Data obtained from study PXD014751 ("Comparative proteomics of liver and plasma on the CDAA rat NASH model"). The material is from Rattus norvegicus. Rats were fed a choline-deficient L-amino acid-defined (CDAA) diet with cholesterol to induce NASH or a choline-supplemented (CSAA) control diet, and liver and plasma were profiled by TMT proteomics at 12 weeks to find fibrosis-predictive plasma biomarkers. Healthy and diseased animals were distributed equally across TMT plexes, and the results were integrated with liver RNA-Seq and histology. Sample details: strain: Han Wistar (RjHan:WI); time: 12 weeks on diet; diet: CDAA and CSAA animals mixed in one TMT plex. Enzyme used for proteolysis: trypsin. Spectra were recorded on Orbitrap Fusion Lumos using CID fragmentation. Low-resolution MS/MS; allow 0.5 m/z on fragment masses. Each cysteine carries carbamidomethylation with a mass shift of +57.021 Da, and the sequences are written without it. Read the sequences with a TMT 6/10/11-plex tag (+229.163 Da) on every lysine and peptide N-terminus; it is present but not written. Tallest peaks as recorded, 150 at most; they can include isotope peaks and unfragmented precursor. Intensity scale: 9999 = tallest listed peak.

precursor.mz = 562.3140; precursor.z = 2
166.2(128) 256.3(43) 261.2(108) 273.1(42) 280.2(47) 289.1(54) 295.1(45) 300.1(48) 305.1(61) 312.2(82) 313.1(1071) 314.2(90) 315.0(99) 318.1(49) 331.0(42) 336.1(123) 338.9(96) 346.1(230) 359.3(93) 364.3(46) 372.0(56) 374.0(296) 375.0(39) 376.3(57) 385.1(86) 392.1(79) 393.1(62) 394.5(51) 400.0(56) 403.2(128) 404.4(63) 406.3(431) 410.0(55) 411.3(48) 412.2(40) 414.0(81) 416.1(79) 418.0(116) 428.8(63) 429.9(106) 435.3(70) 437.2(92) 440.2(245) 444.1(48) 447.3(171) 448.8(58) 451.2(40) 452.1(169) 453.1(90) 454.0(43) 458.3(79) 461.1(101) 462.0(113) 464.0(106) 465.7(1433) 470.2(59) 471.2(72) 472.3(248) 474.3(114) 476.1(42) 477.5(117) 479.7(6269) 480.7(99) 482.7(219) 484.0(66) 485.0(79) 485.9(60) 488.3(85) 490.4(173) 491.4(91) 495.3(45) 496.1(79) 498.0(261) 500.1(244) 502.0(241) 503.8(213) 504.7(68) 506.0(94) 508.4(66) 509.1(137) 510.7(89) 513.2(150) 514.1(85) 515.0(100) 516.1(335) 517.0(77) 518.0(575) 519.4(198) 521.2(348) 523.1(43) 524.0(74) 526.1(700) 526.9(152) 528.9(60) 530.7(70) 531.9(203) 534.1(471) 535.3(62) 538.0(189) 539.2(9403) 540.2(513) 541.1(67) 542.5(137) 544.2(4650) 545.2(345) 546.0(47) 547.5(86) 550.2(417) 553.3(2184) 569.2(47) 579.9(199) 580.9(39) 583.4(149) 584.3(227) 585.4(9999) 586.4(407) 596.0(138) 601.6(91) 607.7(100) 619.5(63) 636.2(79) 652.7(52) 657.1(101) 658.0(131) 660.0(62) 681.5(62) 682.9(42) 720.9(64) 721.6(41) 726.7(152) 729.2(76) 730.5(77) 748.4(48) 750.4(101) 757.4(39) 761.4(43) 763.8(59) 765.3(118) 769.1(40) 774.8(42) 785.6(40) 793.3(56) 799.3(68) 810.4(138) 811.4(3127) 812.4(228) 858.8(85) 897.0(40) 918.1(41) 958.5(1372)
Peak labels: 313.1 y2; 472.3 b2; 521.2 y4-H2O; 539.2 y4; 540.2 y4 iso1; 553.3 p-H2O++; 585.4 b3; 586.4 b3 iso1; 811.4 b5; 812.4 b5 iso1; 958.5 b6
Best match: ELIPEFF (confidence 0.95)
Mods: only the fixed ones
Precursor error: -2.6 ppm
Matched intensity: 51%
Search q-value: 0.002
Measured neutral mass: 1122.613 Da